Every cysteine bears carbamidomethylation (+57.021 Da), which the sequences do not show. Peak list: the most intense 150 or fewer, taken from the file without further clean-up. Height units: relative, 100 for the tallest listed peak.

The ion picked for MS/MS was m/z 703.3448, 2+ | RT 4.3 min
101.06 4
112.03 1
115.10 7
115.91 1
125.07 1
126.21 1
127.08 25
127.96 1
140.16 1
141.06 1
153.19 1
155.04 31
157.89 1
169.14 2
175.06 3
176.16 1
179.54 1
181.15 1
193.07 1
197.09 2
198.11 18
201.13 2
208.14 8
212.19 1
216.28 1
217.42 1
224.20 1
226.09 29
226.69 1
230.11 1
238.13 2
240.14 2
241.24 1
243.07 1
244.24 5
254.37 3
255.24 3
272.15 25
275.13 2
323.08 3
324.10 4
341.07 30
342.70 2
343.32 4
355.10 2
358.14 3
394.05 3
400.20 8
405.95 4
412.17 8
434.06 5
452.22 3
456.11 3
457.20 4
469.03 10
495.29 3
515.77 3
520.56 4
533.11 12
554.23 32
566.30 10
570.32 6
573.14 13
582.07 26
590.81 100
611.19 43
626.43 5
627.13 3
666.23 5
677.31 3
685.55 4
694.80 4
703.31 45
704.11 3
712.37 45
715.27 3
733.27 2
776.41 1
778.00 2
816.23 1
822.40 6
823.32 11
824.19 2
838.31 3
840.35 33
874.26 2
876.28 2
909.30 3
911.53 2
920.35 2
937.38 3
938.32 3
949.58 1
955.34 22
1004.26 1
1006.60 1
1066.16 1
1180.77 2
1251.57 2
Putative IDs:
1) GPAPQDQTGPGGAPR | high, 99%
Mods: none
Theoretical neutral mass: 1404.6746 Da
Error: +0.3 ppm
Share of listed intensity explained: 63%
Order taken from the database: G1-P2
Assignments:
ion	m/z
a2	127.08
b2	155.04
y1	175.06
a3	198.11
b3-18	208.14
b3	226.09
y2	272.15
b4	323.08
y3	343.32
y4	400.20
b5-17	434.06
y5	457.20
y6	554.23
b6	566.30
y12^2+	590.81
y7	611.19
y13^2+	626.43
b7-17	677.31
y8	712.37
y9-18	822.40
y9-17	823.32
y9-17 13C	824.19
y9	840.35
y10-18	937.38
y10	955.34

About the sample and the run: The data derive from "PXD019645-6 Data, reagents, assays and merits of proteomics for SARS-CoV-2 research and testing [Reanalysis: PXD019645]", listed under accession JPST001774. The data also support Vero E6 genome annotation and spectral libraries for DIA and PRM assays of viral proteins. Proteolysis: trypsin. Recorded on Orbitrap Fusion Lumos. Fragment masses are of low resolution, good to about 0.5 m/z.